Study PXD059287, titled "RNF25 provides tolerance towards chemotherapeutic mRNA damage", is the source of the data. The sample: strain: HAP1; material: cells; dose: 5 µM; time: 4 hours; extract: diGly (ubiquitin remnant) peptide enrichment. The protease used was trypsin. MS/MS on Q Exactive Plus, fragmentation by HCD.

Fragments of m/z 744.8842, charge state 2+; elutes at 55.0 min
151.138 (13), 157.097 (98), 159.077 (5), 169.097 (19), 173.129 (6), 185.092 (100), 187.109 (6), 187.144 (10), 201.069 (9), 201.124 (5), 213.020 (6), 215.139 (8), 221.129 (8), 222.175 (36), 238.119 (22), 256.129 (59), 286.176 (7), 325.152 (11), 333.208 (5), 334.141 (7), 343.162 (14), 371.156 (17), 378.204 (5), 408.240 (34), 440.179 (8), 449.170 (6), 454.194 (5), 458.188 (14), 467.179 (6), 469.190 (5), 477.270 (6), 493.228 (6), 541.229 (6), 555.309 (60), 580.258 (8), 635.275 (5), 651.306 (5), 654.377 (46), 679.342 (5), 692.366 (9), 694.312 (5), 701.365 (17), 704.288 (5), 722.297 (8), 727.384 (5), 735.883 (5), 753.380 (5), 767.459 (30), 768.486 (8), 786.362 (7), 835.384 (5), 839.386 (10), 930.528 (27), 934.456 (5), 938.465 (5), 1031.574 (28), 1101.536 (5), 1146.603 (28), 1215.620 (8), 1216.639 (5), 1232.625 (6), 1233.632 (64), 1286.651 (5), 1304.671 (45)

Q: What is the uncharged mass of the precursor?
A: Evaluating 2 × (m/z − 1.00728) gives 1487.754 Da.

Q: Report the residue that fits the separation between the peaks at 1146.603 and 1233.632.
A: The spacing comes out at 87.029. That corresponds to serine (S), residue mass 87.032.

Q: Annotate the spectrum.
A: 151.138 [y1], 157.097 [a2], 159.077 [int(AS)], 169.097 [int(PA)], 185.092 [b2], 222.175 [y2], 238.119 [b3-18], 256.129 [b3], 325.152 [b4-18], 333.208 [y3-18], 334.141 [int(FGE)], 343.162 [b4], 371.156 [int(PASD)], 378.204 [int(TYI)], 408.240 [y4], 440.179 [b5-18], 458.188 [b5], 467.179 [int(SDTY)], 477.270 [int(TYIV)], 493.228 [int(DTYI)], 541.229 [b6-18], 555.309 [y5], 654.377 [y6], 692.366 [y13-18^2], 701.365 [y13^2], 704.288 [b7-18], 722.297 [b7], 767.459 [y7], 835.384 [b8], 930.528 [y8], 934.456 [b9], 1031.574 [y9], 1146.603 [y10], 1215.620 [y11-18], 1233.632 [y11], 1286.651 [y12-18], 1304.671 [y12]

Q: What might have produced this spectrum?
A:
  SPASDTYIVFGEAK(+4.03) [firm, 99%]